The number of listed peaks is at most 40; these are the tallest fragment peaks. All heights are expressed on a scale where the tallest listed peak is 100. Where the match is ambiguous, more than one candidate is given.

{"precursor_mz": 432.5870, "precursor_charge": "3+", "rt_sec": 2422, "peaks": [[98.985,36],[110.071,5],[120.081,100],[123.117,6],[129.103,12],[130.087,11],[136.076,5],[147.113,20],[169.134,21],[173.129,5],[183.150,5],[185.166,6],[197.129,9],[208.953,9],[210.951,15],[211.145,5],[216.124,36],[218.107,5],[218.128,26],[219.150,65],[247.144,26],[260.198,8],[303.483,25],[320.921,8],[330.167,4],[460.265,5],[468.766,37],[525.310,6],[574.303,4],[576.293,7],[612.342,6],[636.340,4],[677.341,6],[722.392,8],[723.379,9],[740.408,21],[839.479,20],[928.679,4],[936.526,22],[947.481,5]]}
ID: FVLPVQNHTIK
P(correct): 99%
Molecular formula: C61H98N16O15
Theoretical neutral mass: 1294.7398 Da
Intensity explained: 67%
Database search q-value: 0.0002
From protein: Coatomer subunit beta (betaCOP, P45437)
Species: Drosophila melanogaster
Measured neutral mass: 1294.739 Da
Order taken from the database: F1-V2, N7-T9
Annotation:
y1 +K: 147.113
y2 +I: 260.198
y5 +NHT: 612.342
y6 +Q: 740.408
y7 +V: 839.479
y8 +P: 936.526
y8(2+): 468.766
y9(2+) +L: 525.310
b2 +FV: 247.144
y1-H2O: 129.103
y1-NH3: 130.087
y6-H2O: 722.392
y6-NH3: 723.379
a2: 219.150
internal-PV-CO: 169.134
internal-LP-CO: 183.150
internal-PV: 197.129
internal-LP: 211.145
internal-PVQNH: 576.293
internal-PVQNHT: 677.341
imm(H): 110.071
imm(F): 120.081

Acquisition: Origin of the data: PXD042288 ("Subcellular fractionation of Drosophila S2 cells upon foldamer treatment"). Organism(s): Drosophila melanogaster. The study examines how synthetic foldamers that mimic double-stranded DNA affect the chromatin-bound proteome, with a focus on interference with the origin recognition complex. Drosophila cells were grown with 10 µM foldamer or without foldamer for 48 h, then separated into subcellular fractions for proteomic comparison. Sample conditions: material: cultured cells; medium: Schneider's Drosophila medium; time: 48 h. The peptides come from proteins digested with trypsin. Setup: Q Exactive HF, HCD.